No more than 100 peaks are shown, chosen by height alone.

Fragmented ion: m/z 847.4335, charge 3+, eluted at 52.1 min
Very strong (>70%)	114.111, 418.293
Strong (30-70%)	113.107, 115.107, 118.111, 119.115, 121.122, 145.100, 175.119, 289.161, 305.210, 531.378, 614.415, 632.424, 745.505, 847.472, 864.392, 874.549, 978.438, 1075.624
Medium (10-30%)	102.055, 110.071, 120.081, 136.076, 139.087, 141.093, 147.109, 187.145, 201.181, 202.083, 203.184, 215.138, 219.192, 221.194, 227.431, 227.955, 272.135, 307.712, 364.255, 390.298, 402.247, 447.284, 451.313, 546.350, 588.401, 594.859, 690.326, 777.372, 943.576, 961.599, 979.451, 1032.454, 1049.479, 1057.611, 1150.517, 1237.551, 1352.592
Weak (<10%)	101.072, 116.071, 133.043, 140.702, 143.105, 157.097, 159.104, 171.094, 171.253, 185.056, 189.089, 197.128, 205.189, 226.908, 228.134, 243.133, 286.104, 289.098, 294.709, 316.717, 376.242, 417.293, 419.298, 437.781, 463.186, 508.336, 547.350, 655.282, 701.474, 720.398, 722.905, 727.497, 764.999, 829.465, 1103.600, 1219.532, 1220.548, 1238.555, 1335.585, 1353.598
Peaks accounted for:
101.072 → imm(Q)
102.055 → imm(E)
113.107 → reporter ion
114.111 → reporter ion
115.107 → reporter ion
118.111 → reporter ion
119.115 → reporter ion
121.122 → reporter ion
133.043 → imm(C(cam))
175.119 → y(1)
187.145 → int. LT-CO
197.128 → int. LT-H2O
202.083 → int. SN
215.138 → int. LT
228.134 → int. NL
243.133 → int. LE
272.135 → y(2)-NH3
289.161 → y(2)
305.210 → whole tag
390.298 → a(1)
402.247 → y(3)
418.293 → b(1)
419.298 → b(1)+i
531.378 → b(2)
614.415 → b(3)-H2O
632.424 → b(3)
690.326 → y(5)
727.497 → b(4)-H2O
745.505 → b(4)
777.372 → y(6)
864.392 → y(7)
874.549 → b(5)
943.576 → b(6)-H2O
961.599 → b(6)
978.438 → y(8)
1032.454 → y(9)-NH3
1049.479 → y(9)
1057.611 → b(7)-H2O
1075.624 → b(7)
1150.517 → y(10)
1219.532 → y(11)-H2O
1220.548 → y(11)-NH3
1237.551 → y(11)
1238.555 → y(11)+i
1352.592 → y(12)
1353.598 → y(12)+i
Peptide call: [iTRAQ8plex]-ILTLESNLDSTANSSC[Carbamidomethyl]QINR
Match probability: 99%
Calculated mass: 2539.2855 Da | Neutral mass: 2539.279 Da | Residues whose order the peaks leave open: C16-Q17

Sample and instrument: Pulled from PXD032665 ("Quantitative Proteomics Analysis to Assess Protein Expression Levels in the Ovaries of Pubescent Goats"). Sample: Capra hircus. The sample: strain: Anhui white goat; material: ovary; itraq mix: prepubertal and pubertal ovaries. Proteolytic enzyme: trypsin. Instrument of acquisition: Q Exactive HF.